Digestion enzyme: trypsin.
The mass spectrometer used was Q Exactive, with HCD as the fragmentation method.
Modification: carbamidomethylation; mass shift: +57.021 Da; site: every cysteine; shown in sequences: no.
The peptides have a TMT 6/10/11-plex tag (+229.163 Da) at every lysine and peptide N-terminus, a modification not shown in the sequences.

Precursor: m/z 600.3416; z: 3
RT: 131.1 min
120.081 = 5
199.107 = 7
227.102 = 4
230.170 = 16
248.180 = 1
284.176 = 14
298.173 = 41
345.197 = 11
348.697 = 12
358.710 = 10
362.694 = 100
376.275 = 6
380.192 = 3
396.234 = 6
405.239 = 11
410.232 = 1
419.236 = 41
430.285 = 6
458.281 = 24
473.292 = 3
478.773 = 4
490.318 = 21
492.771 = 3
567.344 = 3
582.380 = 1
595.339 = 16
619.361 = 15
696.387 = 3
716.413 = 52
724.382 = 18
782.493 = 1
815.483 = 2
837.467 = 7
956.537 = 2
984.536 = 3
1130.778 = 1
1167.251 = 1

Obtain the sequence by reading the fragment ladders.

The precursor ion at m/z 600.3416 carries charge 3+, so its neutral mass is 1798.003 Da.

y ladder as read from the C-terminus, with water plus a proton (19.018) as the base:
y1 376.275: +357.257 = K(+229.16)
y2 490.318: +114.043 = N
y3 619.361: +129.043 = E
y4 716.413: +97.052 = P
y5 815.483: +99.070 = V
From the final y ion to the full peptide (MH+): 983.53 = unidentified residues

Stepping through the b ions from the N-terminus, beginning from a proton (1.007):
b1 345.197: +344.190 = D with the terminal +229.16
b2 458.281: +113.084 = L/I
b3 595.339: +137.058 = H
b4 724.382: +129.043 = E
b5 837.467: +113.085 = L/I
b6 984.536: +147.069 = F

Peptide match DIHELFVPENK; calc. mass 1798.003 Da. The mass differences alone cannot distinguish L from I.

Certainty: 99%
Assigned peaks: 120.081 immonium F, 199.107 internal PE-CO, 227.102 internal PE, 230.170 tag ion, 298.173 b3²⁺, 345.197 b1, 358.710 y4²⁺, 362.694 b4²⁺, 376.275 y1, 380.192 internal IHE, 410.232 b5-H2O²⁺, 419.236 b5²⁺, 430.285 a2, 458.281 b2, 473.292 y2-NH3, 490.318 y2, 492.771 b6²⁺, 567.344 a3, 595.339 b3, 619.361 y3, 696.387 a4, 716.413 y4, 724.382 b4, 815.483 y5, 837.467 b5, 956.537 a6, 984.536 b6